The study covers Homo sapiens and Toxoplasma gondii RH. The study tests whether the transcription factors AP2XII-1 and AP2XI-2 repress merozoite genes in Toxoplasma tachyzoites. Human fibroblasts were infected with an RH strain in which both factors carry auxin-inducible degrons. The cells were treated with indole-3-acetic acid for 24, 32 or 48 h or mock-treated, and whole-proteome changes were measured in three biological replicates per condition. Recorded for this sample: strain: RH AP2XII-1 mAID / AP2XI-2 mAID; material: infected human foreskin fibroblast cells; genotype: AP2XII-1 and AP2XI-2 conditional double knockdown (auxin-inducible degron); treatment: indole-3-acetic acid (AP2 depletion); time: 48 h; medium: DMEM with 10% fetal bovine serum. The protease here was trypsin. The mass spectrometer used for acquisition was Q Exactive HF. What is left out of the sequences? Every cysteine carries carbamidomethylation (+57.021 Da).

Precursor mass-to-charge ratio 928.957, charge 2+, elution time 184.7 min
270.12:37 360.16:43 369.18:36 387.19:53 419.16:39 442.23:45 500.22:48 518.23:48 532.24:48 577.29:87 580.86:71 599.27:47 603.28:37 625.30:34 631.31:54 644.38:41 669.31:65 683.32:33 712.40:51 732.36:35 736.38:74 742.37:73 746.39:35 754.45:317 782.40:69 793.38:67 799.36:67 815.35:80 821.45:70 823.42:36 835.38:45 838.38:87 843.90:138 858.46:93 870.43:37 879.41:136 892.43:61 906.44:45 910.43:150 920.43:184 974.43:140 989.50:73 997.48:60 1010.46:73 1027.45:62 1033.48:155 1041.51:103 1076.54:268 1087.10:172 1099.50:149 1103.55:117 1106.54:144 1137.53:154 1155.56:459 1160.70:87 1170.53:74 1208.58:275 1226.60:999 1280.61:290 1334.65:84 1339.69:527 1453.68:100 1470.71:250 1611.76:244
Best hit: VASEMIANLLTDSNSAAK with a sodium ion in place of a proton (+21.982 Da); the site is not settled
P(correct): 90%
From protein: Pyrophosphate--fructose 6-phosphate 1-phosphotransferase (BN1205_067980, B9Q857)
Residues: 862-879
Species: Toxoplasma gondii
Observed mass: 1855.899 Da
Fragment assignments: 1226.60 [y12], 1339.69 [y13], 1155.56 [y11], 1280.61 [b12], 1208.58 [y12-H2O], 1470.71 [y14], 920.43 [prec-NH3^2], 1137.53 [y11-H2O], 910.43 [y9-H2O], 843.90 [y16^2], 879.41 [y17^2], 1041.51 [y10], 1453.68 [y14-NH3], 577.29 [y6], 815.35 [y8], 799.36 [b8-NH3], 631.31 [b6], 387.19 [b4], 518.23 [b5], 500.22 [b5-H2O], 835.38 [y16-NH3^2], 419.16 [int ASEM], 870.43 [y17-H2O^2], 369.18 [b4-H2O]